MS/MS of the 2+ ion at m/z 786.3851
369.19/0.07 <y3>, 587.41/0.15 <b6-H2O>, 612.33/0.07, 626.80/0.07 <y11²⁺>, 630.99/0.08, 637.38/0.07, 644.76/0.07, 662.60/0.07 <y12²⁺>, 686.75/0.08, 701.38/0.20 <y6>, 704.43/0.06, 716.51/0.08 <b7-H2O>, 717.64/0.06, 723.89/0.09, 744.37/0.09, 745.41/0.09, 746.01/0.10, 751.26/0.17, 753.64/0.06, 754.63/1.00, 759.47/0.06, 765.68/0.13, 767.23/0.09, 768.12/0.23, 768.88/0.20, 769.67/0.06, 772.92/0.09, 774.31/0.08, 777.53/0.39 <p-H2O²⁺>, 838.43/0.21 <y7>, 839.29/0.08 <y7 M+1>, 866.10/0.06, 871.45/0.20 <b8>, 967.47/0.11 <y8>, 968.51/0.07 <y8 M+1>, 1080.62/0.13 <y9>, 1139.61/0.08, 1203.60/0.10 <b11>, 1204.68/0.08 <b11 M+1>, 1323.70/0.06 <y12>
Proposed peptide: FTAATLEHGM[Oxidation]QPPR - 99%
Modified residues: oxidation on M10 | Molecular formula: C68H106N20O21S | Share of listed intensity explained: 40% | Bond coverage: 7 of 13 | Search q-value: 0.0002 | Neutral mass: 1570.756 Da

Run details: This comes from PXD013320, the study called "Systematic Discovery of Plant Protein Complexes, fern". Taxonomy: Ceratopteris richardii. Sample conditions: run type: fraction series; material: frond extract; extract: native extract, size exclusion chromatography. Digest: trypsin. These spectra were measured on Orbitrap Fusion. Fragment masses are of low resolution, good to about 0.5 m/z.